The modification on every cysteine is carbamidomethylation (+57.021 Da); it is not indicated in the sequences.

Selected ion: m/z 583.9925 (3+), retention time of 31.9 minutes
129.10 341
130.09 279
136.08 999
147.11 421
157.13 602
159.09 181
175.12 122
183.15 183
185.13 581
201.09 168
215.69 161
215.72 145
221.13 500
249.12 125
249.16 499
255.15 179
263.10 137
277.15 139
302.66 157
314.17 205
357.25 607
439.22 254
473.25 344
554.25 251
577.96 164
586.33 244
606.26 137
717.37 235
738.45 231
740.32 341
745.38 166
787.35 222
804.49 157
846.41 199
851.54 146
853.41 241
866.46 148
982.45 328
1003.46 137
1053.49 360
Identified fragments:
| m/z | ion |
|---|---|
| 129.10 | y1-18 |
| 130.09 | y1-17 |
| 136.08 | imm(Y) |
| 147.11 | y1 |
| 249.16 | a2 |
| 277.15 | b2 |
| 357.25 | y3 |
| 738.45 | y7 |
| 851.54 | y8 |
Match: IYQLDHELGPVQPLK
Confidence: fairly confident, 90%
Formula: C81H128N20O23; Theoretical neutral mass: 1748.9461 Da; Precursor mass error: +5.5 ppm; Cleavages seen: 5 of 14; Protein: Glutathione synthetase (EmuJ_000700600, A0A068YBB2); Species: Echinococcus multilocularis; Order not fixed by the main ion series: I1-Y2, Q3-E7, G9-Q12, P13-L14

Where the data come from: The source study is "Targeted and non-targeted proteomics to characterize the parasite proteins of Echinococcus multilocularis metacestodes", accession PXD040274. This sample is of Echinococcus multilocularis origin. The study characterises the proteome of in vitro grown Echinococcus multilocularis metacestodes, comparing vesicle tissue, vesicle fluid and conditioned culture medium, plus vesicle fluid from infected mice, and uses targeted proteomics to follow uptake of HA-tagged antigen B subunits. The digestion used trypsin. The technique used to fragment the peptides was HCD.